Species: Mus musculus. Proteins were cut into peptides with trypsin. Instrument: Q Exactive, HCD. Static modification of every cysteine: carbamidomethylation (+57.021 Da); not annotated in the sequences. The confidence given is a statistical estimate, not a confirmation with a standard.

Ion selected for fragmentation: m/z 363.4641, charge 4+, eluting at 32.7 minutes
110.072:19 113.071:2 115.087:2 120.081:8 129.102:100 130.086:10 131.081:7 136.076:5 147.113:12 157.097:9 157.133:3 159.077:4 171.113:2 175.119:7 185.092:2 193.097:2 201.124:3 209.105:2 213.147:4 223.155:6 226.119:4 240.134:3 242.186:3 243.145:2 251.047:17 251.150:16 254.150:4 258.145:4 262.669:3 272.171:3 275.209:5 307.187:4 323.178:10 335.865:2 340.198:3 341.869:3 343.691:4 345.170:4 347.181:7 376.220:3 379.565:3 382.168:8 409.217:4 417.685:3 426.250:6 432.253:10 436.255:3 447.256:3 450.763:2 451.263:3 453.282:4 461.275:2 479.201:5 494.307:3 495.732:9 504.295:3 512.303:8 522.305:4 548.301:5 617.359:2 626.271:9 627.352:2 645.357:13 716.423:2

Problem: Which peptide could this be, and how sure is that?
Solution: GVGTLHLKPTATQK
Probability correct: 0.99
Other contenders: none

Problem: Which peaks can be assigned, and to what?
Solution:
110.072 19 immonium H
113.071 2 unknown
115.087 2 unknown
120.081 8 unknown
129.102 100 a2
130.086 10 y1-NH3
131.081 7 int. GT-CO
136.076 5 unknown
147.113 12 y1
157.097 9 b2
157.133 3 unknown
159.077 4 int. GT
171.113 2 unknown
175.119 7 unknown
185.092 2 unknown
193.097 2 unknown
201.124 3 unknown
209.105 2 unknown
213.147 4 unknown
223.155 6 int. LH-CO
226.119 4 unknown
240.134 3 unknown
242.186 3 int. LK
243.145 2 unknown
251.047 17 unknown
251.150 16 int. LH
254.150 4 unknown
258.145 4 y2-NH3
262.669 3 unknown
272.171 3 unknown
275.209 5 unknown
307.187 4 unknown
323.178 10 y6^2
335.865 2 unknown
340.198 3 unknown
341.869 3 y9^3
343.691 4 unknown
345.170 4 unknown
347.181 7 unknown
376.220 3 y3
379.565 3 y10^3
382.168 8 unknown
409.217 4 int. GTLH
417.685 3 unknown
426.250 6 unknown
432.253 10 y12^3
436.255 3 unknown
447.256 3 y4
450.763 2 unknown
451.263 3 unknown
453.282 4 unknown
461.275 2 unknown
479.201 5 unknown
494.307 3 unknown
495.732 9 unknown
504.295 3 unknown
512.303 8 y9^2
522.305 4 unknown
548.301 5 y5
617.359 2 unknown
626.271 9 unknown
627.352 2 y6-H2O
645.357 13 y6
716.423 2 unknown

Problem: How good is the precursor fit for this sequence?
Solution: Since the calculated m/z is 363.4649, the error works out to -2.1 ppm.